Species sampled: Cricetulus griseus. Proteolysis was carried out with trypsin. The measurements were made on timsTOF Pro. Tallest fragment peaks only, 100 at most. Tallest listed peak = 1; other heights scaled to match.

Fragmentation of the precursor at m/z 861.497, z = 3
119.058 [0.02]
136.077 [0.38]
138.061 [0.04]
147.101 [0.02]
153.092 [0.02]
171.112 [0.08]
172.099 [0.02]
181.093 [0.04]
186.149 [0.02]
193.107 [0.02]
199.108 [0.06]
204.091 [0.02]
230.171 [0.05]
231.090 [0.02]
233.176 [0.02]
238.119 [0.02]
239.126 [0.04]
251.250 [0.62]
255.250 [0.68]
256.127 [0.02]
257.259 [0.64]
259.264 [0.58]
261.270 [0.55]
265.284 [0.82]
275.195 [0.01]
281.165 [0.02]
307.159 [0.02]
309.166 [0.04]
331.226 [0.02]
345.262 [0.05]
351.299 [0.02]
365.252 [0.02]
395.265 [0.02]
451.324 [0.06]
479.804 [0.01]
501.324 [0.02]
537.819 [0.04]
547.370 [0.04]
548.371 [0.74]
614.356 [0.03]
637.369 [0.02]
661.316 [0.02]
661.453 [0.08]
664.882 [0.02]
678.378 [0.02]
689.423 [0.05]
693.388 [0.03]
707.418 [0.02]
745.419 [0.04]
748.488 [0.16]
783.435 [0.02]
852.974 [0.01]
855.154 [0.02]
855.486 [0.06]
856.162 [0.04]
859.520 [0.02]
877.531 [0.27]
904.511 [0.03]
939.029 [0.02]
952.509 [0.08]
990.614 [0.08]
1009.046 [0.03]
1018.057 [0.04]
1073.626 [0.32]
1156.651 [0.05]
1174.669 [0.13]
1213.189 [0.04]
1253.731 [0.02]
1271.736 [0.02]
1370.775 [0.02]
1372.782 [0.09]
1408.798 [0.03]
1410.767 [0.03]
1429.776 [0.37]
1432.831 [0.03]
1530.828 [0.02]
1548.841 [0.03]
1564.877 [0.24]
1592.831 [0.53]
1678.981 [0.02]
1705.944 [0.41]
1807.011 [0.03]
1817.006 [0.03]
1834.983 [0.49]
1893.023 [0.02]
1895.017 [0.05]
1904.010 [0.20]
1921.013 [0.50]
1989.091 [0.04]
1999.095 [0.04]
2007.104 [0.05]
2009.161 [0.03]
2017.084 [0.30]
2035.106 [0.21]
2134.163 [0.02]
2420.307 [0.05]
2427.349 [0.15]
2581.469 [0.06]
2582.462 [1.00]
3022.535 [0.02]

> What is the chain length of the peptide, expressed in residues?
18 amino acid residues.

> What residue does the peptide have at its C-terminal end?
Lysine, written K.

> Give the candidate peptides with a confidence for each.
[+304.2071]-RLDGLVDTPTGYIESLPK[+304.2071], probability 99%

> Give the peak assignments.
451.324 [y1], 548.371 [y2], 661.453 [y3], 331.226 [y3²⁺], 748.488 [y4], 877.531 [y5], 990.614 [y6], 1408.798 [y10], 689.423 [b3], 859.520 [b5], 479.804 [b6²⁺], 1073.626 [b7], 1174.669 [b8], 1271.736 [b9], 1372.782 [b10], 1429.776 [b11], 1592.831 [b12], 1705.944 [b13], 1834.983 [b14], 2035.106 [b16], 1018.057 [b16²⁺], 939.029 [y15-NH3²⁺], 1156.651 [b8-H2O], 1253.731 [b9-H2O], 678.378 [b10-NH3²⁺], 1817.006 [b14-H2O], 1904.010 [b15-H2O], 952.509 [b15-H2O²⁺], 2017.084 [b16-H2O], 1009.046 [b16-H2O²⁺], 2007.104 [a16], 855.486 [precursor-H2O³⁺], 2582.462 [precursor], 171.112 [internal GL], 199.108 [internal TP], 238.119 [internal PTG-H2O], 256.127 [internal PTG], 661.316 [internal PTGYIE], 136.077 [imm. Y]

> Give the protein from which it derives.
Nucleosome assembly protein 1-like 1 isoform 1 (H671_1g2981, A0A061IHW7), residues 96 to 113 (shared; other genes: 6).

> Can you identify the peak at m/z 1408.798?
m/z: 1408.798 | Ion: y10 | Description: the last 10 residues (PTGYIESLPK), charge 1+

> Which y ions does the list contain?
y1, y2, y3, y4, y5, y6 and y10.

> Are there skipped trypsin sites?
1, namely after R1.